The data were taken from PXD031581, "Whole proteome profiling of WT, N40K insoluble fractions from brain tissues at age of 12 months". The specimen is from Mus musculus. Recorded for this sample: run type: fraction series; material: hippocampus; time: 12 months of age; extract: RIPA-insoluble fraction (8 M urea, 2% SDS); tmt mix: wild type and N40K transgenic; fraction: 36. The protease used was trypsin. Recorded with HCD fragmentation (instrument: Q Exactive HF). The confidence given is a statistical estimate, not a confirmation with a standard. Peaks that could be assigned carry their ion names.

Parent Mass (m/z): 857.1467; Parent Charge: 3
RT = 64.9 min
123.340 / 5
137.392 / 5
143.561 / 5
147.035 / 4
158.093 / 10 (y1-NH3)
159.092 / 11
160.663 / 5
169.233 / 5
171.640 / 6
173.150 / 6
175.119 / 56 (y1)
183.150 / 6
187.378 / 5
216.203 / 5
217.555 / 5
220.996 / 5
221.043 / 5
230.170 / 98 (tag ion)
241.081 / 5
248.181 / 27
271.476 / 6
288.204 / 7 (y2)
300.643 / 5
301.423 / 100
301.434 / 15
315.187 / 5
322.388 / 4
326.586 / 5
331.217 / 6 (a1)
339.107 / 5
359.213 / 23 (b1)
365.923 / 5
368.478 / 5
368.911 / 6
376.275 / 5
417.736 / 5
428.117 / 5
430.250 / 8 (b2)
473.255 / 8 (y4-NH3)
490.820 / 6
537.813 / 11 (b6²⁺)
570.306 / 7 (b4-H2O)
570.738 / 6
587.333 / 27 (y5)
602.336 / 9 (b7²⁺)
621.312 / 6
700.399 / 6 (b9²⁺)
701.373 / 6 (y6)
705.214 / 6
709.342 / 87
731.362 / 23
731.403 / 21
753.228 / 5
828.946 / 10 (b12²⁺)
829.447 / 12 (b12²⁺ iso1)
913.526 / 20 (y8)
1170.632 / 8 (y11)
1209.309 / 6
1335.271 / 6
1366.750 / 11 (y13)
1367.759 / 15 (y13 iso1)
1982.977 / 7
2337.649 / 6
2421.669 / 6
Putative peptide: [+229.1629]-EAGTK[+229.1629]EEPVAADVINPMALR
Probability correct: 90%
Monoisotopic mass: 2568.3987 Da; Share of listed intensity explained: 43%; Bonds covered: 10 of 19; Protein: U4/U6.U5 tri-snRNP-associated protein 1 (Sart1, Q9Z315); Position in protein: 143-162; Observed mass: 2568.418 Da